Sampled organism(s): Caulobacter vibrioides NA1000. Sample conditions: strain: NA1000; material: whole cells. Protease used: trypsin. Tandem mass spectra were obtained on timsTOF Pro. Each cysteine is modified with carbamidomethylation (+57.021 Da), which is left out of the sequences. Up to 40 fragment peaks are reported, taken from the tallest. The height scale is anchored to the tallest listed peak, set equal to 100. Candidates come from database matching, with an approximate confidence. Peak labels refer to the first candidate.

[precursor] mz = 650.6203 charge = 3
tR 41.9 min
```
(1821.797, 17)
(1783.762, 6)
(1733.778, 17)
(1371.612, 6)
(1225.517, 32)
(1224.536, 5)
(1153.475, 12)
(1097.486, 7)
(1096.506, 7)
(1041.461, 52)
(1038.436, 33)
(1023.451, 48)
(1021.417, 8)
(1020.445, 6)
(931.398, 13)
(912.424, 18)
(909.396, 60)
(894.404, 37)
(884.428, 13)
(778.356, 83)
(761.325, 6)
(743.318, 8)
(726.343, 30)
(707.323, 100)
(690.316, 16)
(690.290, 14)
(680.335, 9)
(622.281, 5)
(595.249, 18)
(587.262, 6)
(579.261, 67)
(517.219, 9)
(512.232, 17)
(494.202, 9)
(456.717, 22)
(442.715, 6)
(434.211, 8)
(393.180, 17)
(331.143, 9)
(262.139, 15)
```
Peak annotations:
* 262.139 = y2
* 331.143 = internal MAQ
* 393.180 = y3
* 456.717 = b8²⁺
* 494.202 = b5-H2O
* 512.232 = b9-H2O²⁺
* 579.261 = y4
* 595.249 = b6-H2O
* 622.281 = b11²⁺
* 690.290 = y5-NH3
* 707.323 = y5
* 726.343 = b7
* 761.325 = y6-NH3
* 778.356 = y6
* 884.428 = a8
* 894.404 = b8-H2O
* 909.396 = y7
* 912.424 = b8
* 1020.445 = y8-H2O
* 1021.417 = y8-NH3
* 1023.451 = b9-H2O
* 1038.436 = y8
* 1041.461 = b9
* 1224.536 = y9
* 1225.517 = b11-H2O
* 1371.612 = b12
* 1733.778 = y14
Peptide candidates:
#1 ESTGHTLWEMAQWMDK | secure, 99%
PTMs: none
Elemental formula: C85H124N22O27S2
Calculated monoisotopic mass: 1948.8448 Da
Taxon: Caulobacter vibrioides
Order taken from the database: E1-S2, T3-L7, D15-K16